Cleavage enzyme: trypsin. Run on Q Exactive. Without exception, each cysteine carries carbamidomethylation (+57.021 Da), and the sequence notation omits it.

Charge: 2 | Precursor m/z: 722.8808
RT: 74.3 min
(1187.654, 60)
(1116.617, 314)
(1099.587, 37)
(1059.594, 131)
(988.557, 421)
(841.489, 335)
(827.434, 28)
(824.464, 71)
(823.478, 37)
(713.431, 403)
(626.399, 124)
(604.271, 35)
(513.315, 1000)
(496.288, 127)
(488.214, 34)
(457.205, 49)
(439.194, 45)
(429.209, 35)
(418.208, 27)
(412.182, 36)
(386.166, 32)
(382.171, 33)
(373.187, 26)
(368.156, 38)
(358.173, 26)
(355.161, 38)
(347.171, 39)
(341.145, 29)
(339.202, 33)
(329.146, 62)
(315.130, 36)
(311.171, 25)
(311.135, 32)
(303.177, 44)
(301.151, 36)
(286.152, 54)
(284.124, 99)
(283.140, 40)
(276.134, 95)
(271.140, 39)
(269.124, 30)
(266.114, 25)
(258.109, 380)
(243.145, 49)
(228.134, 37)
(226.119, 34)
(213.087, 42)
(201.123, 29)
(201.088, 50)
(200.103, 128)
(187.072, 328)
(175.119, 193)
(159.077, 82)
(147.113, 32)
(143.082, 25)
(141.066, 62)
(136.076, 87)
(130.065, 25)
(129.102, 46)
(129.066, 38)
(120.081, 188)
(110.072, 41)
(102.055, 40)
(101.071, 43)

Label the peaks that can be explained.
y1 175.119, y2 303.177, y4 513.315, y5 626.399, y6 713.431, y7 841.489, y8 988.557, y9 1059.594, y10 1116.617, y11 1187.654, b2 187.072, b3 258.109, b4 329.146, b5 386.166, b6 457.205, b7 604.271, y2-NH3 286.152, y4-NH3 496.288, y7-H2O 823.478, y7-NH3 824.464, y10-NH3 1099.587, b4-H2O 311.135, b5-H2O 368.156, b6-H2O 439.194, a2 159.077, a4 301.151, a5 358.173, a6 429.209, AG internal 129.066, AA internal 143.082, AAG internal 200.103, EA internal 201.088, SI internal 201.123, AAGA internal 271.140, FQ internal 276.134, PLQ internal 339.202, AFQ internal 347.171, imm Q 101.071, imm E 102.055, imm F 120.081

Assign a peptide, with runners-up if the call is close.
#1 GEAAGAFQSIPLQR (confidence 99%)

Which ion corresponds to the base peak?
m/z 513.315 is identified as y4, representing the last 4 residues (PLQR), charge 1+.

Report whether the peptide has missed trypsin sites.
None.

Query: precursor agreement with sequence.
The theoretical value, m/z 722.8808, yields a relative error of 0.0 ppm.

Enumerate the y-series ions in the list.
y1, y2, y4, y5, y6, y7, y8, y9, y10 and y11.